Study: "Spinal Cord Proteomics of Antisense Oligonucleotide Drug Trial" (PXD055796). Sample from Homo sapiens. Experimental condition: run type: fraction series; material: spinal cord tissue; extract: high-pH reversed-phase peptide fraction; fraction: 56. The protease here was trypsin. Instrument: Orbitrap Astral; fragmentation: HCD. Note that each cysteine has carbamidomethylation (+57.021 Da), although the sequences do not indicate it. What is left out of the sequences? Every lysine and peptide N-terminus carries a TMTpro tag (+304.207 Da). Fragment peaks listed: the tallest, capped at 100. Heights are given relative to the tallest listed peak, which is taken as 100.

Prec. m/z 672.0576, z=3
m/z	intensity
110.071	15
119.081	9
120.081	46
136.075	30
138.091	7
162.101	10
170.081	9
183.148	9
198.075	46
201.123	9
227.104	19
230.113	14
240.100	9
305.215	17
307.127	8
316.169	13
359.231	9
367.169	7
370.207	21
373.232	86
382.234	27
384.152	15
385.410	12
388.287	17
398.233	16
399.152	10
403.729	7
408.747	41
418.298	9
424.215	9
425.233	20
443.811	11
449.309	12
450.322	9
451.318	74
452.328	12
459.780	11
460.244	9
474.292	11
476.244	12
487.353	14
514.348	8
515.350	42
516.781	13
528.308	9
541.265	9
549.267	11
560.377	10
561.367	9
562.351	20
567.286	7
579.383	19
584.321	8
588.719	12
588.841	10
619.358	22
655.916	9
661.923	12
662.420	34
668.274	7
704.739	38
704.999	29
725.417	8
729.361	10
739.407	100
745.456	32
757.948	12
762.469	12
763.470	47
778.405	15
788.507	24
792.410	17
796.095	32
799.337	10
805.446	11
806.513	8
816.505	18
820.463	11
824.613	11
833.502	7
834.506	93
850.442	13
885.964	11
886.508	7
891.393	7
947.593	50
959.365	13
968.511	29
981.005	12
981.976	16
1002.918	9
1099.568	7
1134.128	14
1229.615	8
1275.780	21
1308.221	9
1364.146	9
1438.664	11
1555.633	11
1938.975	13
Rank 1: PLFTALVTQCQK
Conf.: 0.99
Modified residues: only the fixed ones
Molecular formula: C79[13C]14H154N18[15N]4O24S
Mass error: -3.4 ppm
Protein: NAD(P)H-hydrate epimerase (NAXE, Q8NCW5)
Residues: 149-160
Taxon: Homo sapiens
Ions assigned:
  451.318 y1+
  579.383 y2+
  739.407 y3+
  370.207 y3++
  968.511 y5+
  515.350 b2+
  662.420 b3+
  763.470 b4+
  834.506 b5+
  947.593 b6+
  1275.780 b9+
  561.367 y2-H2O+
  562.351 y2-NH3+
  850.442 y4-NH3+
  476.244 y5-NH3++
  745.456 b4-H2O+
  816.505 b5-H2O+
  487.353 a2+
  806.513 a5+
  120.081 immonium F
  305.215 intact tag